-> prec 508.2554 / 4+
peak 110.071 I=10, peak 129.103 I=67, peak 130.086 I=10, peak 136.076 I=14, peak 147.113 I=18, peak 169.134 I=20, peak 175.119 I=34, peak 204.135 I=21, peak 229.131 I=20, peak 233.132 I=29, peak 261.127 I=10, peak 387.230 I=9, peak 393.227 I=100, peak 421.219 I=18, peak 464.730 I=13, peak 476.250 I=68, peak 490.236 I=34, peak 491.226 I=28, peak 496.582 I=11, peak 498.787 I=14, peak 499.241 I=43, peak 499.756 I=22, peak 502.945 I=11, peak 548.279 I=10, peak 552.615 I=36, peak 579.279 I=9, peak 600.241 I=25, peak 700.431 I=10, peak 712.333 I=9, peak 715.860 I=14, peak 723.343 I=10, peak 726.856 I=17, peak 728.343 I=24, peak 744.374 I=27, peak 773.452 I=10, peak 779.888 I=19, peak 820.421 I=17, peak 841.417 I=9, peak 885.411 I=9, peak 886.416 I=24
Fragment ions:
* 129.103 = y1-H2O
* 552.615 = y16 3+
* 233.132 = a2
* 744.374 = y14 2+
* 204.135 = y2
* 779.888 = y15 2+
* 147.113 = y1
* 715.860 = y13 2+
* 496.582 = y14 3+
* 548.279 = y10 2+
* 110.071 = imm. H
* 261.127 = b2
* 130.086 = y1-NH3
ID: M[Oxidation]INPAGPTHGHEIRPSDGK
Certainty: strong
Elemental formula: C85H136N28O28S
Theoretical neutral mass: 2028.9800 Da
Intensity explained: 31%
Bonds covered: 8 of 18
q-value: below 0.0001
From protein: H(2)/formate:CoB-CoM heterodisulfide,ferredoxin reductase subunit A (hdrA, Q6LWL2)
Location: 358-376
Protein's organism: Methanococcus maripaludis
Precursor neutral mass: 2028.992 Da

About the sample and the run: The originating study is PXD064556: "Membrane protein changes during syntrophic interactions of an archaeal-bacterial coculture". Species in the dataset: Nitratidesulfovibrio vulgaris str. Hildenborough and Methanococcus maripaludis S2. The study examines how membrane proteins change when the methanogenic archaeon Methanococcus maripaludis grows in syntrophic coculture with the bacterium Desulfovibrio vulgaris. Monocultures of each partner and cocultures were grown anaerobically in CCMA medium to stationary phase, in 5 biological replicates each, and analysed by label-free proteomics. Sample conditions: material: whole cells; medium: CCMA medium, anaerobic, 37 °C; time: stationary phase. Cleavage enzyme: trypsin. The instrument was Orbitrap Exploris 480, and the fragmentation method was HCD.